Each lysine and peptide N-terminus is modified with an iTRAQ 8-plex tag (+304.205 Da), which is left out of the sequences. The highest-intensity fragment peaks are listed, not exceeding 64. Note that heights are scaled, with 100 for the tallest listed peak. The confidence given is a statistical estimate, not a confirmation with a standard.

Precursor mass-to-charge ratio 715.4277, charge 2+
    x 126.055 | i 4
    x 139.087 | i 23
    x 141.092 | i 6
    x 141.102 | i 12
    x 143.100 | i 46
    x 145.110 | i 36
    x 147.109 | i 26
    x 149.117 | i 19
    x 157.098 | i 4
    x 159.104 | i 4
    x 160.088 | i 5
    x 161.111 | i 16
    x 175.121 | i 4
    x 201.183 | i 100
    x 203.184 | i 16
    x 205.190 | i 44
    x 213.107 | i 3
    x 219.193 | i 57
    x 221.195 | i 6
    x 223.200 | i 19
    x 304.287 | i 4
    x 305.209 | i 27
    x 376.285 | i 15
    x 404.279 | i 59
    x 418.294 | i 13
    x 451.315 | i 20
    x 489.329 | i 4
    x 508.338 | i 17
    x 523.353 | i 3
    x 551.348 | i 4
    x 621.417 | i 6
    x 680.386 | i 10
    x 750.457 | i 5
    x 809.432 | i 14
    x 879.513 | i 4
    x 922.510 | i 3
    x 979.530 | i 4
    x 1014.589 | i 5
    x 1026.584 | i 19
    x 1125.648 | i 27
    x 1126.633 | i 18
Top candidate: VFEELGK 0.99
Calculated monoisotopic mass: 1428.8438 Da
Share of listed intensity explained: 29%
Protein: Heat shock protein 4b (A0A3Q1GC59)
Location: 702-708
Organism: Acanthochromis polyacanthus
Residues whose order the peaks leave open: none
Fragment annotation:
    x 126.055 | i 4 | label n/a
    x 139.087 | i 23 | label n/a
    x 141.092 | i 6 | label n/a
    x 141.102 | i 12 | label n/a
    x 143.100 | i 46 | label n/a
    x 145.110 | i 36 | label n/a
    x 147.109 | i 26 | label n/a
    x 149.117 | i 19 | label n/a
    x 157.098 | i 4 | label n/a
    x 159.104 | i 4 | label n/a
    x 160.088 | i 5 | label n/a
    x 161.111 | i 16 | label n/a
    x 175.121 | i 4 | label n/a
    x 201.183 | i 100 | label n/a
    x 203.184 | i 16 | label n/a
    x 205.190 | i 44 | label n/a
    x 213.107 | i 3 | label n/a
    x 219.193 | i 57 | label n/a
    x 221.195 | i 6 | label n/a
    x 223.200 | i 19 | label n/a
    x 304.287 | i 4 | label n/a
    x 305.209 | i 27 | label whole tag
    x 376.285 | i 15 | label a1
    x 404.279 | i 59 | label b1
    x 418.294 | i 13 | label n/a
    x 451.315 | i 20 | label y1
    x 489.329 | i 4 | label n/a
    x 508.338 | i 17 | label y2
    x 523.353 | i 3 | label a2
    x 551.348 | i 4 | label b2
    x 621.417 | i 6 | label y3
    x 680.386 | i 10 | label b3
    x 750.457 | i 5 | label y4
    x 809.432 | i 14 | label b4
    x 879.513 | i 4 | label y5
    x 922.510 | i 3 | label b5
    x 979.530 | i 4 | label b6
    x 1014.589 | i 5 | label n/a
    x 1026.584 | i 19 | label y6
    x 1125.648 | i 27 | label n/a
    x 1126.633 | i 18 | label n/a

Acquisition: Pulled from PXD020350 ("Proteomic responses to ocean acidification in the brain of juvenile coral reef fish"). Taxonomy: Acanthochromis polyacanthus. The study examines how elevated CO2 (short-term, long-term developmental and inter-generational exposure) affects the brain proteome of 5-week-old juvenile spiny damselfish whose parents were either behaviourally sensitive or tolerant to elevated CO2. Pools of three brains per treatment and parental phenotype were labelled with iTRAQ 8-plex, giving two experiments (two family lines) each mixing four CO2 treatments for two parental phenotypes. Conditions of this sample: material: whole brain; time: juvenile, 5 weeks old; extract: protein, tryptic peptides, SCX fractionated; mixed channels: control and elevated CO2 (short-term, long-term, inter-generational) for sensitive and tolerant parental phenotypes. enzyme=trypsin. MS/MS acquired on Q Exactive HF.